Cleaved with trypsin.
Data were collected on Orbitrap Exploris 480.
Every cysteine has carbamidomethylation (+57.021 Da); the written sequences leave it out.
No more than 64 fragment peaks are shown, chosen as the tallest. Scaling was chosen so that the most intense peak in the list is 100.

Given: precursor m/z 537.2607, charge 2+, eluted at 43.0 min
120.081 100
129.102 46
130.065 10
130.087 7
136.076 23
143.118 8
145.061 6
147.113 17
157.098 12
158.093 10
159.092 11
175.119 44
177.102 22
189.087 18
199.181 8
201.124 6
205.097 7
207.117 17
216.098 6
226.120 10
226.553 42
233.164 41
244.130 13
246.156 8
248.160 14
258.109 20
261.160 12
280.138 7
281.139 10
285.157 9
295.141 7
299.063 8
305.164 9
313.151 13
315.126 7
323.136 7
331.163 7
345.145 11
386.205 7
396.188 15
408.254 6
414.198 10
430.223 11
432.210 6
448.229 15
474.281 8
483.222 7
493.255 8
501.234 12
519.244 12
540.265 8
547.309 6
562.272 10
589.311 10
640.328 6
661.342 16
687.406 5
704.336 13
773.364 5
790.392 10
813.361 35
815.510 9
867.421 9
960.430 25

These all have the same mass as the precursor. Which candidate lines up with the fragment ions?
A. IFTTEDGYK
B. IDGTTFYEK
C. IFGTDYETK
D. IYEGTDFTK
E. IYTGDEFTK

C, i.e. IFGTDYETK. A count of matched b and y ions gives 4 for A, 2 for B, 6 for C, 3 for D and 3 for E.

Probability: 99%
Fragment assignments: 120.081 is Imm-F, 129.102 is y1-H2O, 233.164 is a2, 813.361 is y7, 960.430 is y8, 136.076 is Imm-Y, 147.113 is y1, 248.160 is y2, 261.160 is b2, 540.265 is y4, 130.087 is y1-NH3